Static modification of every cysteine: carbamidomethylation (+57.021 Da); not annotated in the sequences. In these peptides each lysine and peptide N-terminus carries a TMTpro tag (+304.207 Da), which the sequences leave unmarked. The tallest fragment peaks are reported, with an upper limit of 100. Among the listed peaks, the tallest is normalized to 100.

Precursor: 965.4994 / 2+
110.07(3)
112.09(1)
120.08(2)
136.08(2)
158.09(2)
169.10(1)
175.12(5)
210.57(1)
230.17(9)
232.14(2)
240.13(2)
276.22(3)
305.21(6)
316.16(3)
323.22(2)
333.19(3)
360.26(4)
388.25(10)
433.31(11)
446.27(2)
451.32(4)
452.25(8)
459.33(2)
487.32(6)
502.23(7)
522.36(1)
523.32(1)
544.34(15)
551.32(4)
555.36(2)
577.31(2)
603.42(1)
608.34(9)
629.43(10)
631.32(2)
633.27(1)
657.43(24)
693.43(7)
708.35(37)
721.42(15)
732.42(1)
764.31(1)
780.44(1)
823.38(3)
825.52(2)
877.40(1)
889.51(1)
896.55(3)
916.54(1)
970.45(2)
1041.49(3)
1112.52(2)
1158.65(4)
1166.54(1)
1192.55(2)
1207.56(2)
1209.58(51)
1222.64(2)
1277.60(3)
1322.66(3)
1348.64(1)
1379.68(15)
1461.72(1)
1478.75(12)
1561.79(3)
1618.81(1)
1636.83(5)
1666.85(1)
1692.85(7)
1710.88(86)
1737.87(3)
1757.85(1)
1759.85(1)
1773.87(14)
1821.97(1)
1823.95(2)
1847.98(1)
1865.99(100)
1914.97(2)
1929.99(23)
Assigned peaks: 1209.58 (y11), 708.35 (y6), 657.43 (b4-CH4SO), 1929.99 (precursor), 721.42 (b4), 544.34 (b3-CH4SO), 1379.68 (y13), 1478.75 (y14), 608.34 (b3), 452.25 (b1), 502.23 (int. PAAFD), 693.43 (a4), 305.21 (cleaved tag), 487.32 (b2-CH4SO), 175.12 (y1), 1158.65 (b9-CH4SO), 551.32 (b2), 1737.87 (b14-H2O), 1041.49 (y9), 1322.66 (y12), 896.55 (b7-CH4SO), 333.19 (y3), 316.16 (y3-NH3), 823.38 (y7), 1112.52 (y10), 446.27 (y4), 232.14 (y2), 825.52 (b6-CH4SO), 970.45 (y8), 1222.64 (b9), 1192.55 (y11-NH3), 120.08 (immonium F), 240.13 (int. PAA), 158.09 (y1-NH3), 577.31 (y5), 1461.72 (y14-NH3), 112.09 (immonium R-NH3), 523.32 (a2), 889.51 (b6), 633.27 (int. PAAFDM)
First choice: M(+15.99)VGIPAAFDMMLTGR
Match probability: 99%
Modifications: oxidation on M1; Formula: C78[13C]7H141N19[15N]2O23S3; Theoretical neutral mass: 1928.9847 Da; Error: -0.2 ppm; Bonds covered: 14 of 14; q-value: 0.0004; Observed mass: 1928.984 Da; Order not fixed by the main ion series: none

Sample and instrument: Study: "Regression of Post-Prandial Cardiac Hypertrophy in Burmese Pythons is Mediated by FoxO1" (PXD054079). In terms of species, the sample is from Python bivittatus. Digest: trypsin. Measured on Q Exactive HF-X. The software merged each recognised isotope cluster into one peak at charge 1.